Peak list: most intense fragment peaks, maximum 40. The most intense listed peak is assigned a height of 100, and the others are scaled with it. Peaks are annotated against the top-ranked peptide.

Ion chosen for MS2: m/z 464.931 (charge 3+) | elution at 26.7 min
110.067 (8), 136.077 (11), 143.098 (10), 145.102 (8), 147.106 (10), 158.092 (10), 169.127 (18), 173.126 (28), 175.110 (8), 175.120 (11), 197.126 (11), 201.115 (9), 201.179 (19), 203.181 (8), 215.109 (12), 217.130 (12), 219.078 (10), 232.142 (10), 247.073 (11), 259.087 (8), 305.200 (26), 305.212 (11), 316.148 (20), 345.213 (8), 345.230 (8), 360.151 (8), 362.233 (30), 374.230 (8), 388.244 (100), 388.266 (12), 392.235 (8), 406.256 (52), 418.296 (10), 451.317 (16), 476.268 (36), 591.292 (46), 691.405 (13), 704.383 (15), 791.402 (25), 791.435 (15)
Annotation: 158.09 -> y1-NH3, 175.12 -> y1, 232.14 -> y2, 345.23 -> y3, 406.26 -> b1, 476.27 -> y4, 591.29 -> y5, 704.38 -> y6, 791.40 -> y7
Putative peptide: (+304.21)-TPVSLDMLGR (confidence 0.99)
Monoisotopic mass: 1391.7749 Da; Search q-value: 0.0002

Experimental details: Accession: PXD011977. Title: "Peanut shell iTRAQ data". Organism: Arachis hypogaea. The sample: run type: fraction series; material: shell; extract: high-pH reversed-phase peptide fraction; itraq channels: mixed treatment conditions. The peptides come from proteins digested with trypsin. Instrument = TripleTOF 5600.